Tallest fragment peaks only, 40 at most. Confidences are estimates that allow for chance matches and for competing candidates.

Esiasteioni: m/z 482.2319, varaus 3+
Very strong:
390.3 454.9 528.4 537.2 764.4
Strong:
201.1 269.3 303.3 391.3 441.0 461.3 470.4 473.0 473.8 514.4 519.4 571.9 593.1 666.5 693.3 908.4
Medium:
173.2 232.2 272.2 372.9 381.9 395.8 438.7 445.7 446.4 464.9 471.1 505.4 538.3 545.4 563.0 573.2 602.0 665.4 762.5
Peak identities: y2 = 232.2, y3 = 303.3, y4 = 390.3, y5 = 537.2, y5^2 = 269.3, b8 = 908.4, b8^2 = 454.9, b9^2 = 528.4, b10^2 = 571.9, b8-H2O^2 = 445.7, b10-H2O^2 = 563.0, a2 = 201.1, b7-H2O^2 or y7-H2O^2 = 381.9, y6 or b6 = 665.4, b7-H2O or y7-H2O = 762.5, y4 isotope = 391.3, y5 isotope = 538.3
Best hit: VEHALDDQFSAGR
Certainty: 90%
Mods: none | Molecular formula: C61H93N19O22 | Error: -0.3 ppm | Bond coverage: 4 of 12 | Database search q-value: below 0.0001 | Measured neutral mass: 1443.674 Da

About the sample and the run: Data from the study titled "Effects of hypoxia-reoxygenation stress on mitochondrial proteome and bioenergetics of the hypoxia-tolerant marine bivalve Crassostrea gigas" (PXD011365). Sampled organism(s): Magallana gigas. Conditions of this sample: material: gill mitochondria; extract: phosphoprotein-enriched mitochondrial proteins. The protein sample was treated with trypsin for digestion. Fragment masses are of low resolution, good to about 0.5 m/z.